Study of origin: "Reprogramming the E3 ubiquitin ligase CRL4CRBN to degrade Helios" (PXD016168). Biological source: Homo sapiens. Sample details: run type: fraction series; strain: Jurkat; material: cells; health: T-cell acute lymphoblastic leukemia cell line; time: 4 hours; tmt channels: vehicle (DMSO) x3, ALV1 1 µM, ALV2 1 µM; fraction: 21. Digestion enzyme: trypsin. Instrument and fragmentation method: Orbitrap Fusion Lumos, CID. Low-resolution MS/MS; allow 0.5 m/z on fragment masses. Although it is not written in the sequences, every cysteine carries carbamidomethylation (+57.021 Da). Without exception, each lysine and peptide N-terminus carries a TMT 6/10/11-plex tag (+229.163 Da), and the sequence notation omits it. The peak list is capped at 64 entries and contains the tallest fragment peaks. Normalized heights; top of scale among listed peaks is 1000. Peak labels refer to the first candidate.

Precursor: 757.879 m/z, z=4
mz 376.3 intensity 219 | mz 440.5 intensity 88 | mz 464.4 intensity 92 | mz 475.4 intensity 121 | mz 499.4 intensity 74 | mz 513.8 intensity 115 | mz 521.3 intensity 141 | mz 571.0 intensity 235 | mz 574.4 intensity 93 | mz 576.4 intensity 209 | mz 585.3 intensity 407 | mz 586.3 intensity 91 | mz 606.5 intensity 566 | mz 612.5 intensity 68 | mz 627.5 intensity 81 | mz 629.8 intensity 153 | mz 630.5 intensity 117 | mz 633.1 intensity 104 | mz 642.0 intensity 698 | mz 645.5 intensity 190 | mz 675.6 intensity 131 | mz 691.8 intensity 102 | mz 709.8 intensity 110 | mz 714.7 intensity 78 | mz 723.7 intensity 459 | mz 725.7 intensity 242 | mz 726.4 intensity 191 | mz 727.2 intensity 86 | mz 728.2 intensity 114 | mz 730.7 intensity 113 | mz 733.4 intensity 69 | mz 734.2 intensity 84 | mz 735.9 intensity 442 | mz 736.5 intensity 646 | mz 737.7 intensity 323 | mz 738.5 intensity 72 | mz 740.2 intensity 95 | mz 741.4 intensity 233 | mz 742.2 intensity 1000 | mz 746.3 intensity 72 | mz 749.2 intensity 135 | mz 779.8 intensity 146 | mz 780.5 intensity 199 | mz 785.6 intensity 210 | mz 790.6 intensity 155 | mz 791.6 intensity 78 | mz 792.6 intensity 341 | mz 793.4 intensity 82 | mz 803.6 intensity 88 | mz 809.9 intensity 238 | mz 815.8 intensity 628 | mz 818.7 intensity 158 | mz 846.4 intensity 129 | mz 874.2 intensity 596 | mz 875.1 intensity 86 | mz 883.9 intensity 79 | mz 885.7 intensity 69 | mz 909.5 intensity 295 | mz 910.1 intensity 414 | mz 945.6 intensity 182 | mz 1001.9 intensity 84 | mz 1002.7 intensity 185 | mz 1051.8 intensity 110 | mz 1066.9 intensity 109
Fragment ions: y1 at 376.3 | y2 at 475.4 | b7++ at 513.8 | b8++ at 571.0 | y3 at 576.4 | b3 at 585.3 | b3 isotope at 586.3 | b9++ at 606.5 | b10++ at 642.0 | y4 at 675.6 | b11++ at 723.7 | y11++ at 735.9 | y5 at 790.6 | y5 isotope at 791.6 | y12++ at 792.6 | y20+++ at 815.8 | y13++ at 874.2 | y14++ or y6-H2O at 909.5 | y16++ at 1001.9 | b17++ at 1051.8 | y17++ at 1066.9
Leading candidate: M[+15.9949]AHPSQENAAYLPDMAEHDVTVK [0.99]
PTMs: oxidation on M1; Calculated monoisotopic mass: 3027.4836 Da; Bonds covered: 14 of 22; Source protein: Xaa-Arg dipeptidase (PM20D2, Q8IYS1); Protein positions: 187-209; Organism: Homo sapiens; Observed mass: 3027.487 Da; Termini: one end was not made by the enzyme; Order not shown by the fragments: M1-H3, P4-Q6, P13-E17